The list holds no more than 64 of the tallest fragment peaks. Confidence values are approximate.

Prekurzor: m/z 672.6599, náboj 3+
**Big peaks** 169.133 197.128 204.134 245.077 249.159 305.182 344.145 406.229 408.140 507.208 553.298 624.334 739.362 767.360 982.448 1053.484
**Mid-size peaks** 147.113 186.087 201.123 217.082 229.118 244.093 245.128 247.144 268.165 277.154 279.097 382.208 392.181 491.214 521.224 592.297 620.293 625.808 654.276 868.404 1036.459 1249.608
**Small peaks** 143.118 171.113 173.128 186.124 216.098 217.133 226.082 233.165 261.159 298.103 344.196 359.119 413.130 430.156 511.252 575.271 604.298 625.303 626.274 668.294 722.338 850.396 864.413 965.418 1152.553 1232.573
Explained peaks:
  245.08 int. DE
  169.13 int. PV-CO
  249.16 a2
  739.36 y7
  1053.48 y10
  344.15 int. DEV
  406.23 y4
  305.18 y3
  982.45 y9
  197.13 int. PV
  624.33 y6
  408.14 int. YDE
  507.21 int. YDEV
  204.13 y2
  767.36 b6
  553.30 y5
  868.40 y8
  620.29 b5
  392.18 b3
  521.22 b4
  279.10 int. YD
  268.17 int. PVA
  277.15 b2
  1036.46 y10-NH3
  229.12 int. EV
  1249.61 y12
  147.11 y1
  201.12 int. EV-CO
  491.21 int. DEVF
  186.09 int. AN
  592.30 a5
  217.08 int. DE-CO
  244.09 int. NE
  247.14 int. VF
  245.13 int. FP
  382.21 int. PVAN
  626.27 int. PVANED
  1152.55 y11
  1232.57 y12-NH3
  216.10 int. NE-CO
  722.34 y7-NH3
  344.20 int. VFP
  511.25 int. PVANE
  186.12 y2-H2O
  430.16 int. ANED
  850.40 y8-H2O
  625.30 y12^2
  965.42 y9-NH3
  226.08 int. NE-H2O
  359.12 int. NED
  864.41 b7
  217.13 int. FP-CO
  171.11 int. VA
  143.12 int. VA-CO
Top hit: IYDEVFPVANEDAFTTGK
Reliability: 0.99
Mods: none; Molecular formula: C92H134N20O31; Monoisotopic mass: 2014.9524 Da; Error: +2.7 ppm; Backbone bonds with an ion: 16 of 17; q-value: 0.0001; Protein match: cysteine synthase (cysK, C7GAZ8); Residues the ladder does not order: I1-Y2

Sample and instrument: Sample species: Roseburia intestinalis L1-82. Proteolytic enzyme: trypsin. The measurements used Q Exactive as the mass spectrometer and HCD for fragmentation.